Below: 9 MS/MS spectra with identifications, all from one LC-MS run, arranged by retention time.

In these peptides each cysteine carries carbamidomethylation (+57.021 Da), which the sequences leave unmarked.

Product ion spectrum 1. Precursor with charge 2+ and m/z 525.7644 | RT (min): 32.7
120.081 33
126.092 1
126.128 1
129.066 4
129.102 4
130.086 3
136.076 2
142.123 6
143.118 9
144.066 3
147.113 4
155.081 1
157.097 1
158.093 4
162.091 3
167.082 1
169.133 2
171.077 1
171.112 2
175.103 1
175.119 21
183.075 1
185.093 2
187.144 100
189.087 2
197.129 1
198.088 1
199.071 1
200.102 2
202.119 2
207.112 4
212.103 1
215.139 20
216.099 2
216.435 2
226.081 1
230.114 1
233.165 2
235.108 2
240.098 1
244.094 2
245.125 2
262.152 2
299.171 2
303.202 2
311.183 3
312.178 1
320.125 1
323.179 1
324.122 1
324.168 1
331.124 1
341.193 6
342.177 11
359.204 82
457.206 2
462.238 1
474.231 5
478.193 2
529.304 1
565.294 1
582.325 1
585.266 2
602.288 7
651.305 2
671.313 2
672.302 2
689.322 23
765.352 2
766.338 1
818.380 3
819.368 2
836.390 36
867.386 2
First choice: TLFSQDPSR
Confidence: almost certain
Formula: C45H71N13O16
Fragment annotation: [(187.144, "a2"), (359.204, "y3"), (836.390, "y7"), (120.081, "Imm-F"), (689.322, "y6"), (175.119, "y1"), (215.139, "b2"), (342.177, "y3-NH3"), (602.288, "y5"), (341.193, "y3-H2O"), (474.231, "y4"), (207.112, "int. FS-CO"), (158.093, "y1-NH3"), (818.380, "y7-H2O"), (235.108, "int. FS"), (185.093, "int. PS"), (245.125, "y2-NH3"), (262.152, "y2"), (819.368, "y7-NH3"), (585.266, "y5-NH3"), (457.206, "y4-NH3"), (478.193, "int. FSQD"), (671.313, "y6-H2O"), (216.099, "int. SQ"), (244.094, "int. QD"), (672.302, "y6-NH3"), (331.124, "int. SQD"), (167.082, "int. PS-H2O"), (197.129, "b2-H2O"), (157.097, "int. PS-CO"), (198.088, "int. SQ-H2O")]

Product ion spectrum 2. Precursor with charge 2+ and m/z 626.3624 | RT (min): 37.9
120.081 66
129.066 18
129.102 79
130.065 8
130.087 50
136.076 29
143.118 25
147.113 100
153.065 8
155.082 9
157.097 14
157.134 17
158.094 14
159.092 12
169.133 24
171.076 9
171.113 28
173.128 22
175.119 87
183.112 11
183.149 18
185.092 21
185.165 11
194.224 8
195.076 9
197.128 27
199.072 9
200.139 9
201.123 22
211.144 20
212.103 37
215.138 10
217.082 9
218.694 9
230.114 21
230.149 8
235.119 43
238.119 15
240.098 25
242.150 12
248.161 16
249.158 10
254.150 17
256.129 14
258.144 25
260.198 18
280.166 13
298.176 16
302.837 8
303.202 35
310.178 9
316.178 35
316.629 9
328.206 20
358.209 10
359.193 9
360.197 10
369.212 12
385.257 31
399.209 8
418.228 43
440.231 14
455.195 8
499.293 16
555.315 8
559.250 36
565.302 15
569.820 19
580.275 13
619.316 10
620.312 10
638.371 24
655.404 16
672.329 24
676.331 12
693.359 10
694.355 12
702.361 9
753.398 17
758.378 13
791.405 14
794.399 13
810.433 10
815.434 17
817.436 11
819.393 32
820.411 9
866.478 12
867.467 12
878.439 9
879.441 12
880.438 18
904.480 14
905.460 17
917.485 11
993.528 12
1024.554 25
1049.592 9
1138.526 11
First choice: LPSALDNRPLR
Confidence: almost certain
Formula: C54H94N18O16
Fragment annotation: [(175.119, "y1"), (385.257, "y3"), (1024.554, "y9-NH3"), (638.371, "y5-NH3"), (328.206, "y5²⁺"), (211.144, "b2"), (569.820, "y10²⁺"), (183.149, "a2"), (753.398, "y6-NH3"), (655.404, "y5"), (298.176, "b3"), (158.094, "y1-NH3"), (280.166, "b3-H2O"), (369.212, "b4"), (867.467, "b8"), (866.478, "y7-NH3"), (693.359, "b7-H2O")]

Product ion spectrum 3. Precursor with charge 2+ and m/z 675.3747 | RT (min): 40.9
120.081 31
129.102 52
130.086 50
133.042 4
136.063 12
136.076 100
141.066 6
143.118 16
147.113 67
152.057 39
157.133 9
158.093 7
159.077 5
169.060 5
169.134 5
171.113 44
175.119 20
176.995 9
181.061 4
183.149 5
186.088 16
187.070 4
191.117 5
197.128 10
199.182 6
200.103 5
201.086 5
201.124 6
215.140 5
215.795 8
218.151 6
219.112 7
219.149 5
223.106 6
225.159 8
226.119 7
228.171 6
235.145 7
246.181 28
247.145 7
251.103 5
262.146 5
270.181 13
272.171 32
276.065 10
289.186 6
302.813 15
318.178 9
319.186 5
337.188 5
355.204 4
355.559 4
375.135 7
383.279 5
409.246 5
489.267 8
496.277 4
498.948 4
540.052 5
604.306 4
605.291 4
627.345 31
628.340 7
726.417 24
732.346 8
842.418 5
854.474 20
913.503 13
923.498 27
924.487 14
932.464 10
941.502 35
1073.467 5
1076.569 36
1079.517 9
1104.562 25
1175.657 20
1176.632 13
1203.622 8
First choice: ILREDVQSYVK
Confidence: almost certain
Formula: C60H100N16O19
Fragment annotation: [(136.076, "Imm-Y"), (147.113, "y1"), (129.102, "y1-H2O"), (130.086, "y1-NH3"), (1076.569, "a9"), (941.502, "b8"), (627.345, "b5"), (246.181, "y2"), (923.498, "b8-H2O"), (1104.562, "b9"), (726.417, "b6"), (854.474, "b7"), (924.487, "b8-NH3"), (1203.622, "b10"), (199.182, "a2"), (228.171, "y2-H2O"), (223.106, "int. SY-CO"), (251.103, "int. SY"), (383.279, "b3"), (409.246, "y3"), (496.277, "y4")]

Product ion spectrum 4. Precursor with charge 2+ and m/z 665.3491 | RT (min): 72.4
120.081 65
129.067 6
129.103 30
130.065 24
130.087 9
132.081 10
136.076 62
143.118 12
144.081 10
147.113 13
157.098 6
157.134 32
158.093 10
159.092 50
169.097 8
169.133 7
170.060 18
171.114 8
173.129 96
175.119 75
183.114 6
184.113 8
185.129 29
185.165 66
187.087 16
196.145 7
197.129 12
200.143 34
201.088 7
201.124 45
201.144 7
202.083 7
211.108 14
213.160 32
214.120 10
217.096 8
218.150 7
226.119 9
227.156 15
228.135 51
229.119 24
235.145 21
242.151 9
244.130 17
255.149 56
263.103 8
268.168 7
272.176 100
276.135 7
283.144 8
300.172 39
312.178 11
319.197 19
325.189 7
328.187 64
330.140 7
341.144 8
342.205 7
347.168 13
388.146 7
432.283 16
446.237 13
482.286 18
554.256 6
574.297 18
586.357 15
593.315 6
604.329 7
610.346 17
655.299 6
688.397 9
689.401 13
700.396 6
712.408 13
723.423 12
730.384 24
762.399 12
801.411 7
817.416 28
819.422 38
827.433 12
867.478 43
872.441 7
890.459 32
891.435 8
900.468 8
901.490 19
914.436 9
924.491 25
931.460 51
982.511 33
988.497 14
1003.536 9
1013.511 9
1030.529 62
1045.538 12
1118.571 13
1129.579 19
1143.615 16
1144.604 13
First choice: WLVNSGVQVGDR
Confidence: almost certain
Formula: C58H92N18O18
Fragment annotation: [(272.176, "a2"), (175.119, "y1"), (1030.529, "y10"), (931.460, "y9"), (159.092, "Imm-W"), (300.172, "b2"), (817.416, "y8"), (730.384, "y7"), (574.297, "y5"), (244.130, "int. SGV"), (1143.615, "y11"), (446.237, "y4"), (347.168, "y3"), (158.093, "y1-NH3"), (914.436, "y9-NH3"), (226.119, "int. SGV-H2O"), (1013.511, "y10-NH3"), (330.140, "y3-NH3")]
Likely also present: VLDLAGGTGDLTAK, 2+, precursor 665.86. Ions: y1 147.113, b2 213.160, y2 218.150, y3 319.197, b3 328.187, y4 432.283, y6 604.329, y8 762.399, y9 819.422, y10 890.459, y12 1118.571

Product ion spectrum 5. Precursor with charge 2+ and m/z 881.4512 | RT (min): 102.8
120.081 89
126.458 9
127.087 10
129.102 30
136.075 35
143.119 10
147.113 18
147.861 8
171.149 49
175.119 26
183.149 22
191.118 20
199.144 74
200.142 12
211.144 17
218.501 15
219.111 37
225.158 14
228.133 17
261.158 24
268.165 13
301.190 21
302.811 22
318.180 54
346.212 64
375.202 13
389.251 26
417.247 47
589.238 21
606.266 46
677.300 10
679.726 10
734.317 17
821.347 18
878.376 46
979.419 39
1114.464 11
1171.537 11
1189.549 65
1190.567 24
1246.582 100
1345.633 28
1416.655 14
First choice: VVFAVGPLTGSGAPCSSR
Confidence: almost certain
Formula: C76H124N22O24S
Fragment annotation: [(1246.582, "y13"), (120.081, "Imm-F"), (199.144, "b2"), (1189.549, "y12"), (346.212, "b3"), (318.180, "int. VFA"), (171.149, "a2"), (417.247, "b4"), (878.376, "y9"), (606.266, "y5"), (979.419, "y10"), (219.111, "int. FA"), (1345.633, "y14"), (389.251, "a4"), (175.119, "y1"), (183.149, "int. PL-CO"), (589.238, "y5-NH3"), (191.118, "int. FA-CO"), (821.347, "y8"), (734.317, "y7"), (228.133, "int. AVG"), (211.144, "int. PL"), (1416.655, "y15"), (375.202, "int. FAVG"), (268.165, "int. GPL"), (1171.537, "y12-H2O"), (677.300, "y6")]

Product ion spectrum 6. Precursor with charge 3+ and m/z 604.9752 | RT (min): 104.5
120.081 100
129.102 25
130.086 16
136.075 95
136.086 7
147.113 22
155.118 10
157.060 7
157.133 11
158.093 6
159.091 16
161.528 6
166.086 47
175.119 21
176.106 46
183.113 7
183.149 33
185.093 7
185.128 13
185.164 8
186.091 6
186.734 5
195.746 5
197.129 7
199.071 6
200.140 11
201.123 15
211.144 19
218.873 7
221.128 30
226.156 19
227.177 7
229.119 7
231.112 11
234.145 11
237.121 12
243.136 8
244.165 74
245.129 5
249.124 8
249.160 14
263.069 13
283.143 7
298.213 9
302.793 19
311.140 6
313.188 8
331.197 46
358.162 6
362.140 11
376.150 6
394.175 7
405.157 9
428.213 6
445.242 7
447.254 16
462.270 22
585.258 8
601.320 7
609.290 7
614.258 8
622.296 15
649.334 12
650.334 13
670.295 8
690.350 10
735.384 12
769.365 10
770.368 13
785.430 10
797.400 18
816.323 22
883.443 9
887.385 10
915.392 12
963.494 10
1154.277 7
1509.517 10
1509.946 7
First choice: SDDNRNNVIALLEDPK
Confidence: highly likely
Formula: C75H125N23O29
Fragment annotation: [(244.165, "y2"), (129.102, "y1-H2O"), (816.323, "b7"), (147.113, "y1"), (226.156, "y2-H2O"), (130.086, "y1-NH3"), (915.392, "b8"), (601.320, "y5")]

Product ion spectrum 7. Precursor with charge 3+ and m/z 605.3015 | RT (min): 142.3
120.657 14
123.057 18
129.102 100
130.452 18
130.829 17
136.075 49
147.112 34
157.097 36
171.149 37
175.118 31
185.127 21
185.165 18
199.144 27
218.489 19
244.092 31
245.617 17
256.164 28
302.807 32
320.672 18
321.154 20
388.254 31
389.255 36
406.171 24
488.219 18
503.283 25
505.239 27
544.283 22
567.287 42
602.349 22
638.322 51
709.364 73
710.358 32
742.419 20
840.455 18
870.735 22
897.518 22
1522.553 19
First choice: YNQVIDQMLAAGTAYR
Confidence: highly likely
Formula: C79H124N22O25S
Fragment annotation: [(709.364, "y7"), (638.322, "y6"), (136.075, "Imm-Y"), (567.287, "y5"), (175.118, "y1"), (505.239, "b4"), (406.171, "b3"), (321.154, "y2-NH3"), (488.219, "int. IDQM")]
Likely also present: GVVVAIDKDVVLVDAGLK, 3+, precursor 604.03. Ions: y1 147.112, b2 157.097, b3 256.164, y4 388.254, y5 503.283, y6 602.349

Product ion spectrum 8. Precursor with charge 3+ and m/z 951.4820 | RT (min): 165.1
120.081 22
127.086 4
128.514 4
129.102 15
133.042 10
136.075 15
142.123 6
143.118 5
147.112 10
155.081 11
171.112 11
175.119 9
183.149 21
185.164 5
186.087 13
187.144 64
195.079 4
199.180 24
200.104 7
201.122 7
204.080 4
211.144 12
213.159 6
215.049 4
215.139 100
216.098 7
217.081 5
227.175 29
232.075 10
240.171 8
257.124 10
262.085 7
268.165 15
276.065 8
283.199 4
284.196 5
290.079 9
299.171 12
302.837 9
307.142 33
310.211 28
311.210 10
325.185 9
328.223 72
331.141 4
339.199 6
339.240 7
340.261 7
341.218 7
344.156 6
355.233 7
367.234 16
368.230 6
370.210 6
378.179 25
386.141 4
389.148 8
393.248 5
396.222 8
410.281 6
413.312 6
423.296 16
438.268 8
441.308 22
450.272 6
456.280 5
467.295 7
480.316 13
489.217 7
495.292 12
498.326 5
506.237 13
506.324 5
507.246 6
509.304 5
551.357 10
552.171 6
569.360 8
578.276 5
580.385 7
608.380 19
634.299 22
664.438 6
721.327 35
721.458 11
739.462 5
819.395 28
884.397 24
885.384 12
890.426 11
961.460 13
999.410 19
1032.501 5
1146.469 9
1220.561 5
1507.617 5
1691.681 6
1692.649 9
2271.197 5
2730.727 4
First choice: TILILGAGPIVIGQACEFDYSGAQACK
Confidence: almost certain
Formula: C126H202N32O39S2
Fragment annotation: [(215.139, "b2"), (328.223, "b3"), (187.144, "a2"), (721.327, "y7"), (307.142, "y2"), (227.175, "int. IL"), (310.211, "b3-H2O"), (378.179, "y3"), (199.180, "int. IL-CO"), (884.397, "y8"), (441.308, "b4"), (634.299, "y6"), (120.081, "Imm-F"), (183.149, "int. PI-CO"), (999.410, "y9"), (367.234, "int. GPIV"), (423.296, "b4-H2O"), (129.102, "y1-H2O"), (136.075, "Imm-Y"), (268.165, "int. GPI"), (186.087, "int. GQ"), (506.237, "y4"), (480.316, "int. PIVIG"), (211.144, "int. PI"), (299.171, "int. IGQ"), (171.112, "int. LG"), (721.458, "b8-H2O"), (155.081, "int. GP"), (232.075, "int. AC"), (147.112, "y1"), (133.042, "Imm-C(cam)"), (257.124, "int. GQA"), (290.079, "int. CE"), (1146.469, "y10"), (355.233, "int. ILGA"), (216.098, "int. SGA"), (200.104, "int. QA"), (262.085, "int. CE-CO"), (340.261, "int. ILI"), (489.217, "y4-NH3"), (339.199, "int. AGPI"), (552.171, "int. CEFD"), (370.210, "int. IGQA"), (344.156, "int. SGAQ"), (213.159, "int. IV"), (664.438, "b7-H2O"), (1691.681, "y15"), (413.312, "a4"), (284.196, "int. ILG"), (185.164, "int. IV-CO"), (143.118, "int. LG-CO"), (739.462, "b8"), (204.080, "int. AC-CO"), (127.086, "int. GP-CO")]

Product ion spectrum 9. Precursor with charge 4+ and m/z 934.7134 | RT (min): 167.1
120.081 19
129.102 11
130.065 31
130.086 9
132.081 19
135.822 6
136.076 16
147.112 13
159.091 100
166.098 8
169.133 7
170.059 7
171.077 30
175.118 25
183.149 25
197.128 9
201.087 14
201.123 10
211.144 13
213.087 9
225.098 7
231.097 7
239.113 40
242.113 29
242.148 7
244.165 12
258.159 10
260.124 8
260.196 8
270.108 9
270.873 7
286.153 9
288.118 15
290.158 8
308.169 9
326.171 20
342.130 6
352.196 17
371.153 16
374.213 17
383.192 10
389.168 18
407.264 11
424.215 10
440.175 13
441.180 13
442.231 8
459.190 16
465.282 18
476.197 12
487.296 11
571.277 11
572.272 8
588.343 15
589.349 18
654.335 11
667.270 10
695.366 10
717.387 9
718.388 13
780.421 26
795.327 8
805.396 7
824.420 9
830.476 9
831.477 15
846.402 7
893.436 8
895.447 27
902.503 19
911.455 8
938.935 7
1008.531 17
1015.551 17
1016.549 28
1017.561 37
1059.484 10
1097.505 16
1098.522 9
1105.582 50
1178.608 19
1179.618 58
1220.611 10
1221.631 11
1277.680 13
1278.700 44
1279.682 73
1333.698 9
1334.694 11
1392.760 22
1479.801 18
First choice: HTIITEESGELLGEDHDIQWVIDPLDGTTNFIK
Confidence: almost certain
Formula: C166H255N41O57
Fragment annotation: [(159.091, "Imm-W"), (1105.582, "y10"), (239.113, "b2"), (895.447, "y8"), (780.421, "y7"), (326.171, "int. IDP"), (120.081, "Imm-F"), (465.282, "b4"), (1008.531, "y9"), (352.196, "b3"), (1097.505, "b10"), (147.112, "y1"), (129.102, "y1-H2O"), (407.264, "y3"), (1334.694, "y12 13C"), (383.192, "int. PLDG"), (1220.611, "y11"), (695.366, "b6"), (1059.484, "b19²⁺"), (1333.698, "y12"), (130.086, "y1-NH3"), (824.420, "b7"), (260.196, "y2"), (893.436, "b8-H2O"), (911.455, "b8"), (938.935, "b17²⁺")]
Likely also present: STAESIVYNALETLAQR, 2+, precursor 933.48. Ions: y1 175.118, b3 260.124, y3 374.213, b4 389.168, b5 476.197, y4 487.296, y5 588.343, y6 717.387, y9 1015.551, y10 1178.608, y11 1277.680

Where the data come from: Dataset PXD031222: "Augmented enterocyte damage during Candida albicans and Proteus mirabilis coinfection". Species in the dataset: Candida albicans and Proteus mirabilis HI4320. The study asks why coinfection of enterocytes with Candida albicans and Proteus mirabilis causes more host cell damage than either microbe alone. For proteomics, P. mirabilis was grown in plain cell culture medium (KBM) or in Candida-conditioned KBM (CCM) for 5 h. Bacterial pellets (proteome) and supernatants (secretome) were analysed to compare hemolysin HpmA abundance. Conditions of this sample: strain: HI4320; medium: KBM cell culture medium; treatment: none (unconditioned medium); time: 5 h. The peptides come from proteins digested with trypsin. The instrument in this experiment was Q Exactive HF.